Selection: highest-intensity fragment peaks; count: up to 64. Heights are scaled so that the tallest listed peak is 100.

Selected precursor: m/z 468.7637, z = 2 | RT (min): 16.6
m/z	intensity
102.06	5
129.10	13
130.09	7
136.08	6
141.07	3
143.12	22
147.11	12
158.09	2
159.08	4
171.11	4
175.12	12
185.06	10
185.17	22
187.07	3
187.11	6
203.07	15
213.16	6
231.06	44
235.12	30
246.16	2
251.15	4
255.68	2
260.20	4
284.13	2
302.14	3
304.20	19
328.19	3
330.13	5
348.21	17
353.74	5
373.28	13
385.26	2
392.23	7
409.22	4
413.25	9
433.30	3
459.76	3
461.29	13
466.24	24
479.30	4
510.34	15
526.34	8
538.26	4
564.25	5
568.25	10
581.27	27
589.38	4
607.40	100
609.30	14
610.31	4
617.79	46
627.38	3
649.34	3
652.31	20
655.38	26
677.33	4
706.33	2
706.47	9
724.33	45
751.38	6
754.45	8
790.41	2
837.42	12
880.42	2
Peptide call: DDVPHLLK (very high, 99%)
PTMs: none
Molecular formula: C42H69N11O13
Matched intensity: 42%
Bond coverage: 6 of 7
Protein: Uncharacterized protein (DEACI_1604, A0A8S0WXG5)
Position in protein: 42-49
Measured neutral mass: 935.513 Da
Residues whose order the peaks leave open: none
What each peak is: 129.10 is y1-H2O; 130.09 is y1-NH3; 147.11 is y1; 203.07 is a2; 231.06 is b2; 255.68 is y4^2; 260.20 is y2; 302.14 is a3; 304.20 is y5^2; 330.13 is b3; 348.21 is int PHL; 353.74 is y6^2; 373.28 is y3; 459.76 is precursor-H2O^2; 461.29 is int PHLL; 510.34 is y4; 564.25 is b5; 607.40 is y5; 649.34 is a6; 677.33 is b6; 706.47 is y6; 790.41 is b7
Probable co-eluting peptide: KGQVLEVADGYAR (3+, m/z 469.26): 175.12 is y1; 246.16 is y2; 409.22 is y3; 413.25 is b4; 466.24 is y4; 526.34 is b5; 581.27 is y5; 652.31 is y6; 655.38 is b6; 751.38 is y7; 754.45 is b7; 880.42 is y8

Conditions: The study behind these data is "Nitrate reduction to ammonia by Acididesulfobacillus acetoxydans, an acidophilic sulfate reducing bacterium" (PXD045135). The sample was prepared from Acididesulfobacillus acetoxydans. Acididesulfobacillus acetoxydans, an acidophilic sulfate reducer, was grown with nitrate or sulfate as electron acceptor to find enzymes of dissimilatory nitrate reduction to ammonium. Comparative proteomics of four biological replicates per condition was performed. The sample: strain: DSM 29876; material: cells; medium: anoxic basal medium with glycerol and yeast extract; time: mid-exponential phase; treatment: sulfate as electron acceptor (20 mM sulfate). The proteins had been digested by trypsin. Instrument: Orbitrap Exploris 480 (fragmentation by HCD).